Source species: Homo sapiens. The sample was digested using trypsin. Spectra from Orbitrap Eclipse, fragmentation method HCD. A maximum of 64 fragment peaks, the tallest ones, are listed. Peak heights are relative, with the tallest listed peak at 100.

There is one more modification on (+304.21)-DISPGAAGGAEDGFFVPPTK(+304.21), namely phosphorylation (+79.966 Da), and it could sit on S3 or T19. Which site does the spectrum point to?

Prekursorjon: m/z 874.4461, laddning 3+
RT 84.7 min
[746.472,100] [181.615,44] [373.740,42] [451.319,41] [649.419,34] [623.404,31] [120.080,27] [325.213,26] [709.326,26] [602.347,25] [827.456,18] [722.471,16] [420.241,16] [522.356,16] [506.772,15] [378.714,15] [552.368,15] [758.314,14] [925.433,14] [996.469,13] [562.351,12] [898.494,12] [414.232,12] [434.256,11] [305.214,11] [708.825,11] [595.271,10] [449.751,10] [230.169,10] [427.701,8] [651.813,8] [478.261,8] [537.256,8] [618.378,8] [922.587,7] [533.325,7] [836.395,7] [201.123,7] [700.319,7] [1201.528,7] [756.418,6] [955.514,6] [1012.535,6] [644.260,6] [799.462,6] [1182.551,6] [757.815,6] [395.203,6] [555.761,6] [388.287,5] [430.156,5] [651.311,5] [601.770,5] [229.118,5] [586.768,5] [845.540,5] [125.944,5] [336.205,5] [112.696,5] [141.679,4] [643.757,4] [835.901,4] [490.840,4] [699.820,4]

Looking at y4^2 at 373.740, y3 at 649.419 and y4 at 746.472, the match is with S3, not with T19. The answer is S3, corresponding to (+304.21)-DIS(+79.97)PGAAGGAEDGFFVPPTK(+304.21).

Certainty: near certain
Labelled peaks: 120.080 = Imm-F | 305.214 = tag ion | 325.213 = y3^2 | 373.740 = y4^2 | 420.241 = b1 | 451.319 = y1 | 533.325 = b2 | 552.368 = y2 | 602.347 = b3-H3PO4 | 649.419 = y3 | 700.319 = b3 | 746.472 = y4 | 827.456 = b6-H3PO4 | 845.540 = y5 | 898.494 = b7-H3PO4 | 925.433 = b6 | 955.514 = b8-H3PO4 | 996.469 = b7 | 1012.535 = b9-H3PO4